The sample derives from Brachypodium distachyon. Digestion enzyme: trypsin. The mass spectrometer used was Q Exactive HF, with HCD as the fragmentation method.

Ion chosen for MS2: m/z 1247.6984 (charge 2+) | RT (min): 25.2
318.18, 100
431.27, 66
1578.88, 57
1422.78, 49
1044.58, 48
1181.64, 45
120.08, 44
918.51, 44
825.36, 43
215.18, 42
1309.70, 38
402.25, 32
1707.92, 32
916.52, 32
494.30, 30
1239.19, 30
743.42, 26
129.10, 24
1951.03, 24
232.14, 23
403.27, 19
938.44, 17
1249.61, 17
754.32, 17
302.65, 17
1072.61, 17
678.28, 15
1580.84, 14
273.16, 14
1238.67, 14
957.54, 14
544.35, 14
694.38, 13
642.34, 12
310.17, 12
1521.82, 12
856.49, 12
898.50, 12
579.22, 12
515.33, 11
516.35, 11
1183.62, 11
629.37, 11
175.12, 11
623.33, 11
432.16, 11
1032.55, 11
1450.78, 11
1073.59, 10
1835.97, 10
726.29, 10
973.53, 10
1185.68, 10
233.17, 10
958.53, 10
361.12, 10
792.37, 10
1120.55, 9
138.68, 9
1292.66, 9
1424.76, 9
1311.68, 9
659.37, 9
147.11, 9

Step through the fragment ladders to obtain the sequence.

The precursor, m/z 1247.6984 with charge state 2+, has neutral mass 2493.382 Da.

Series: y; read from: C-terminus; start: water plus a proton (19.018):
y1 175.12: +156.10 = R
y2 232.14: +57.02 = G
y4 402.25: +170.11 = possibly A + V, or G + L/I (order not shown)
y5 515.33: +113.08 = L/I
y6 629.37: +114.04 = N
y7 743.42: +114.05 = N
y8 856.49: +113.07 = L/I
y9 957.54: +101.05 = T
y10 1044.58: +87.04 = S
y11 1181.64: +137.06 = H
y12 1309.70: +128.06 = Q
y13 1422.78: +113.08 = L/I
y(n) 1578.88: +156.10 = possibly R, or G + V (order not shown)
y(n) 1707.92: +129.04 = E
y(n) 1951.03: +243.11 = possibly D + K, or G + W (order not shown)
What remains between the final y ion and the whole peptide (MH+)? 543.36 = a stretch that the mass alone does not identify

Take a proton (1.007) as the start and read the b series from the N-terminus:
b(n) 318.18: +317.17 = a stretch that the mass alone does not identify
b(n) 431.27: +113.09 = L/I
b(n) 544.35: +113.08 = L/I
b(n) 659.37: +115.02 = D
b(n) 916.52: +257.15 = possibly E + K, or R + T (order not shown)
b(n) 973.53: +57.01 = G
b(n) 1072.61: +99.08 = V
b(n) 1185.68: +113.07 = L/I
b(n) 1450.78: +265.10 = possibly H + Q (order not shown)

From b 659.37, y 1707.92 and the neutral mass: 128.11 = K

So far the sequence reads (317.17 Da)LLDKEGVLQHSTLNNL(170.11 Da)GR, with masses in place of the unread parts. Leu and Ile weigh the same, so both are written L.

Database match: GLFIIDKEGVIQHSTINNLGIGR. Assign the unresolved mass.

317.17 Da is GLF, whose residues add up to 317.174.
170.11 Da is GI, whose residues add up to 170.106.
Total: 2493.370 Da calculated, 2493.382 Da from the precursor.

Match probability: 99%
Marked peaks: 175.12: y1, 232.14: y2, 402.25: y4, 515.33: y5, 629.37: y6, 743.42: y7, 856.49: y8, 957.54: y9, 1044.58: y10, 1181.64: y11, 1309.70: y12, 1422.78: y13, 1521.82: y14, 1578.88: y15, 1707.92: y16, 918.51: y17^2, 1951.03: y18, 1032.55: y19^2, 318.18: b3, 431.27: b4, 544.35: b5, 659.37: b6, 916.52: b8, 973.53: b9, 1072.61: b10, 1185.68: b11, 1450.78: b13, 1292.66: y12-17, 898.50: b8-18, 403.27: a4, 516.35: a5, 1238.67: precursor-18^2, 1239.19: precursor-17^2, 120.08: imm F